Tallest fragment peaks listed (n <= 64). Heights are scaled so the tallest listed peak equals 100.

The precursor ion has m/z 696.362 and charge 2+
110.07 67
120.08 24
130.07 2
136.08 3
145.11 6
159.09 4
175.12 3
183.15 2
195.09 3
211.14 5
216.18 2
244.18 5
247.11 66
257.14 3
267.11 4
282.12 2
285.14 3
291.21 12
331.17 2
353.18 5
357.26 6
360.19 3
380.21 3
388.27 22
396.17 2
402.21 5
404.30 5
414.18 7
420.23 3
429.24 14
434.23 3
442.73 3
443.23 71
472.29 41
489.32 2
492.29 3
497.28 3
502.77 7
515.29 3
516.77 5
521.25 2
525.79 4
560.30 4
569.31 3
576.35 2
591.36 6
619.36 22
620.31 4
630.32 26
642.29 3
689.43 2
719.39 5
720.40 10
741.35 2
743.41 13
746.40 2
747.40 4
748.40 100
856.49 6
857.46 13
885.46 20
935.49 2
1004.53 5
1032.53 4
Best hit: [+144.1021]-VLDFEHFLPM
Confidence: very high
Formula: C64[13C]3H98N13[15N]O16S
Calculated mass: 1390.7077 Da
Protein match: Myosin light polypeptide 6 (Myl6, Q60605)
Protein positions: 64-73
Precursor neutral mass: 1390.709 Da
Termini: one end was not made by the enzyme
Residues whose order the peaks leave open: P9-M10
Fragment ions:
247.11  y2
360.19  y3
244.18  b1
357.26  b2
472.29  b3
619.36  b4
748.40  b5
885.46  b6
443.23  b6^2+
1032.53  b7
516.77  b7^2+
434.23  b6-H2O^2+
216.18  a1
591.36  a4
720.40  a5
857.46  a6
1004.53  a7
183.15  internal LP-CO
211.14  internal LP
257.14  internal HF-CO
267.11  internal EH
285.14  internal HF
396.17  internal FEH-H2O
414.18  internal FEH
110.07  Imm-H
120.08  Imm-F
145.11  intact tag

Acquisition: The origin of the sample is Mus musculus. Sample conditions: material: sperm; itraq mix: Cmtm4 knockout and wild type. Proteolytic enzyme: trypsin. Data were collected on Q Exactive.